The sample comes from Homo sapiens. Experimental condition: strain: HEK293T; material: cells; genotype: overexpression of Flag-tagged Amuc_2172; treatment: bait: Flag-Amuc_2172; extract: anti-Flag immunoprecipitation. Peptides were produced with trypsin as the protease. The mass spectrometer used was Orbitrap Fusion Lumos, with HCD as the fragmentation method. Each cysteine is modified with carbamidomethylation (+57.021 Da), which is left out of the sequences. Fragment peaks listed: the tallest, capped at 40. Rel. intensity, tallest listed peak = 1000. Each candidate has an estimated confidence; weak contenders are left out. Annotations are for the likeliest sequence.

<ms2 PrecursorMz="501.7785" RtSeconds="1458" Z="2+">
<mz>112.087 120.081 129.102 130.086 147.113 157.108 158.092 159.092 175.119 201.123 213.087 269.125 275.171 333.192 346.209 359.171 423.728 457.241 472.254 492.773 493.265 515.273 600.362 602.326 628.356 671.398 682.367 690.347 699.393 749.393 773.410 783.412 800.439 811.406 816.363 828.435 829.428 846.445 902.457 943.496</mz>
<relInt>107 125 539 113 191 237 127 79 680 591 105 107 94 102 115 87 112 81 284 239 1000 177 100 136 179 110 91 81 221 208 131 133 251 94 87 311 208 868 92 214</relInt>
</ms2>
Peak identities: [(112.09, "imm R-NH3"), (120.08, "imm F"), (157.11, "y1-H2O"), (158.09, "y1-NH3"), (175.12, "y1"), (359.17, "internal PFN"), (423.73, "y7²⁺"), (472.25, "internal PFNL"), (492.77, "precursor-H2O²⁺"), (493.27, "precursor-NH3²⁺"), (515.27, "b4"), (600.36, "a5"), (602.33, "y5"), (628.36, "b5"), (671.40, "a6"), (682.37, "b6-NH3"), (699.39, "b6"), (749.39, "y6"), (800.44, "a7"), (811.41, "b7-NH3"), (828.44, "b7"), (829.43, "y7-NH3"), (846.45, "y7")]
Best hit: RPFNLAER
Probability: 99%
Modified residues: none
Theoretical neutral mass: 1001.5407 Da
Bond coverage: 7 of 7
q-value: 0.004
Taxon: Homo sapiens
Order not shown by the fragments: none